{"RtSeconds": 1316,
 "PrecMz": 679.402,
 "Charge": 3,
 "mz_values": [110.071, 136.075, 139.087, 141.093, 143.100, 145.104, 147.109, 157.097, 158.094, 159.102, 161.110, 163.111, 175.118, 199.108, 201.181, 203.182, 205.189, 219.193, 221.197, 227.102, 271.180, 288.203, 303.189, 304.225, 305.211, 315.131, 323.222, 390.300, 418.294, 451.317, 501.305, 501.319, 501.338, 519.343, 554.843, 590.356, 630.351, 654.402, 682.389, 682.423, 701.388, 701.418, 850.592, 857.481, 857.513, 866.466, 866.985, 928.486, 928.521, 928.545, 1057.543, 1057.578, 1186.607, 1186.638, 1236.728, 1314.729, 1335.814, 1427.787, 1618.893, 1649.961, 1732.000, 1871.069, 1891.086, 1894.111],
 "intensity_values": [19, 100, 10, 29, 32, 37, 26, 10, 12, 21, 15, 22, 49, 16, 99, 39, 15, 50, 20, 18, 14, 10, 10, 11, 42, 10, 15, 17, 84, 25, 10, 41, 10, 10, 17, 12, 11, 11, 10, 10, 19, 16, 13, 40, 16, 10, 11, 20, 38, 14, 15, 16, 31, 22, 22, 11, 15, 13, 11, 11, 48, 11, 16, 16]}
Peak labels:
175.118 → y(1) +R
288.203 → y(2) +I
501.319 → y(4) +NV
630.351 → y(5) +E
701.388 → y(6) +A
857.481 → y(8) +GV
928.521 → y(9) +A
1057.578 → y(10) +E
1186.607 → y(11) +E
1618.893 → y(12) +K[iTRAQ8plex]
418.294 → b(1) +[iTRAQ8plex]-L
850.592 → b(2) +K[iTRAQ8plex]
554.843 → b(4)++ +EE
590.356 → b(5)++ +A
1236.728 → b(6) +G
1335.814 → b(7) +V
1649.961 → b(10) +AEN
158.094 → y(1)-NH3
271.180 → y(2)-NH3
1732.000 → b(11)-NH3
390.300 → a(1)
315.131 → int. AEN
305.211 → whole tag
What it could be:
* [iTRAQ8plex]-LK[iTRAQ8plex]EEAGVAENVIR: almost certain
Formula: C75[13C]14H154N24[15N]2O27
Explained intensity: 40%
Backbone bonds with an ion: 12 of 12
Precursor neutral mass: 2035.184 Da
Order not shown by the fragments: none

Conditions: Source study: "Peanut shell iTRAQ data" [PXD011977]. The origin of the sample is Arachis hypogaea. Conditions of this sample: run type: fraction series; material: shell; extract: high-pH reversed-phase peptide fraction; itraq channels: mixed treatment conditions. Protein digestion was performed with trypsin. The data come from TripleTOF 5600.